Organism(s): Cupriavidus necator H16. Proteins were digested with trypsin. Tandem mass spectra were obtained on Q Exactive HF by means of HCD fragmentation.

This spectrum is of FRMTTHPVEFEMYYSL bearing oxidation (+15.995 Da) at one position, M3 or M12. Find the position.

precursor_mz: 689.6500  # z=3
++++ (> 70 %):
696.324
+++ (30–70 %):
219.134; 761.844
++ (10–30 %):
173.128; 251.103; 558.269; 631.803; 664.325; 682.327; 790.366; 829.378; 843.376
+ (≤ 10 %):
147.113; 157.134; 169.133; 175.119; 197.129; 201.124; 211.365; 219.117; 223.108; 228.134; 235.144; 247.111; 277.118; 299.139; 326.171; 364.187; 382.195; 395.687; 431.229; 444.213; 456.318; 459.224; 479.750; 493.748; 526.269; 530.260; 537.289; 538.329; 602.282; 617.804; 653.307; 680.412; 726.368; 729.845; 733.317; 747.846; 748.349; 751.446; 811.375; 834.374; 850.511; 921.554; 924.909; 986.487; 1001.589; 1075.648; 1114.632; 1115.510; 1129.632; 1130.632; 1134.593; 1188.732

The site is M3: FRM(ox)TTHPVEFEMYYSL. It is M3, and not M12, that fits b9^2+ at 558.269, b11^2+ at 696.324 and b6 at 790.366.

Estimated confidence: 99%
Fragment assignments:
y2: 219.134
y3: 382.195
b5: 653.307
b6: 790.366
b6^2+: 395.687
b7^2+: 444.213
b8: 986.487
b8^2+: 493.748
b9^2+: 558.269
b10^2+: 631.803
b11^2+: 696.324
b12^2+: 761.844
b13^2+: 843.376
b14^2+: 924.909
y2-H2O: 201.124
y3-H2O: 364.187
b6-CH4SO: 726.368
b13-H2O^2+: 834.374
int PV-CO: 169.133
int PV: 197.129
int YS-CO: 223.108
int YS: 251.103
int EF: 277.118
int PVE: 326.171
int PVEFE: 602.282
int PVEFEM: 733.317